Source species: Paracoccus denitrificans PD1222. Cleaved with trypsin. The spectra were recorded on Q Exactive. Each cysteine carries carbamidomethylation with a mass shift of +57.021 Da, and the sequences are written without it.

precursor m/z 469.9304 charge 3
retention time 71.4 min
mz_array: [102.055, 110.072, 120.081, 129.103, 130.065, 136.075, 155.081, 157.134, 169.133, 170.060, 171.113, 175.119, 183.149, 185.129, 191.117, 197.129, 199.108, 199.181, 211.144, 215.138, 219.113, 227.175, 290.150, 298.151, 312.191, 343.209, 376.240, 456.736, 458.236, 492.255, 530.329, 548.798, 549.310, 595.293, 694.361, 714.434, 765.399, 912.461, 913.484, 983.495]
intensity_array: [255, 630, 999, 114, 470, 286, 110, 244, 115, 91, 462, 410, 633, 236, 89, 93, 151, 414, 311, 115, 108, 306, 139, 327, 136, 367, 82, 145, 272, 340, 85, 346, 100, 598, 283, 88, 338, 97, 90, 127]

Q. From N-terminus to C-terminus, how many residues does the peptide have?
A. 13 amino acid residues.

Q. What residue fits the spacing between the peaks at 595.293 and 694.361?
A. Gap 99.068: valine (V), residue mass 99.068.

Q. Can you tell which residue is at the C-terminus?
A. Arginine, i.e. R.

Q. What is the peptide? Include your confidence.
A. TPLLAFAVHDAPR
Confidence: confident, 99%

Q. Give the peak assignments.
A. [(175.119, "y1"), (343.209, "y3"), (458.236, "y4"), (595.293, "y5"), (298.151, "y5(2+)"), (694.361, "y6"), (765.399, "y7"), (912.461, "y8"), (456.736, "y8(2+)"), (983.495, "y9"), (492.255, "y9(2+)"), (548.798, "y10(2+)"), (199.108, "b2"), (312.191, "b3"), (171.113, "a2"), (157.134, "internal LA-CO"), (183.149, "internal PL-CO"), (185.129, "internal LA"), (191.117, "internal AF-CO"), (199.181, "internal LL-CO"), (211.144, "internal PL"), (219.113, "internal AF"), (227.175, "internal LL"), (290.150, "internal AFA"), (110.072, "Imm-H"), (120.081, "Imm-F")]

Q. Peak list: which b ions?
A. b2 and b3.

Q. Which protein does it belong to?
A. Aminodeoxychorismate synthase, subunit I (Pden_4435, A1BAF5), residues 84 to 96.